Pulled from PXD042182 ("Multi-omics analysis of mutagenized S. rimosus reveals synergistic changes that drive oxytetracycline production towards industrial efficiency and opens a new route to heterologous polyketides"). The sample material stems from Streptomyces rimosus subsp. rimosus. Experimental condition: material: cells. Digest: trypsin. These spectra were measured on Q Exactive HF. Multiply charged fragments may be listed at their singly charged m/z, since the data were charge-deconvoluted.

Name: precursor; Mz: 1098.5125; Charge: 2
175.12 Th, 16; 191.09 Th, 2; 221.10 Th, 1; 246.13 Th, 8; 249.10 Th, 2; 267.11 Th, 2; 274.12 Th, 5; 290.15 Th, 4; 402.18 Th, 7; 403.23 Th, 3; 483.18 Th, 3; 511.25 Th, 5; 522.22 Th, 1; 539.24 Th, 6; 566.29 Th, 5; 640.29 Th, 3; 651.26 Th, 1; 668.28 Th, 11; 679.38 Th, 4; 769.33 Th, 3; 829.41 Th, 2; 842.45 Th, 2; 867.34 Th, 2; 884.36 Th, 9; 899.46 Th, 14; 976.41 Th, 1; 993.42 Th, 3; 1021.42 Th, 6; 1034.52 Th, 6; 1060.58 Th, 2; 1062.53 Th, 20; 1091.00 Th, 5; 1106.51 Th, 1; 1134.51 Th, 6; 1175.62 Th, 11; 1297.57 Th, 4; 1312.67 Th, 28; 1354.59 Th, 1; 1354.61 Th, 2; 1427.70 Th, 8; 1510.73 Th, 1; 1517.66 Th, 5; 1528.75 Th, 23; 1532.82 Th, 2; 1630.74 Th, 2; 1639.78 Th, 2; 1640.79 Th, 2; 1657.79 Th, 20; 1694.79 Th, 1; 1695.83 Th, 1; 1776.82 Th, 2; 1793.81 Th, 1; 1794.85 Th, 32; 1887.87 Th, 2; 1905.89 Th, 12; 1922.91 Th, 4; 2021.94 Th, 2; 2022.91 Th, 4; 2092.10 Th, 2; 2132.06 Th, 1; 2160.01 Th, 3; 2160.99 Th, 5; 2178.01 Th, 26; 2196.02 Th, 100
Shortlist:
  C(cam)LQHETDHLYGYLYIDR - 0.99
Chemical formula: C98H142N26O30S
Monoisotopic mass: 2195.0106 Da
Error: -0.1 ppm
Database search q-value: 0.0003
Taxon: Streptomyces rimosus
Measured neutral mass: 2195.010 Da
Order taken from the database: C1-L2
Peak annotations:
175.12: y1
246.13: a2
249.10: internal HE-H2O
267.11: internal HE
274.12: b2
290.15: y2
402.18: b3
403.23: y3
483.18: internal HETD
511.25: a4
522.22: b4-NH3
539.24: b4
566.29: y4
640.29: a5
651.26: b5-NH3
668.28: b5
679.38: y5
769.33: b6
829.41: y13^2
842.45: y6
867.34: b7-NH3
884.36: b7
899.46: y7
993.42: a8
1021.42: b8
1062.53: y8
1106.51: a9
1134.51: b9
1175.62: y9
1297.57: b10
1312.67: y10
1354.59: b11
1427.70: y11
1510.73: y12-H2O
1517.66: b12
1528.75: y12
1630.74: b13
1639.78: y13-H2O
1640.79: y13-H2O+i
1657.79: y13
1793.81: b14
1794.85: y14
1905.89: y15-NH3
1922.91: y15
2196.02: prec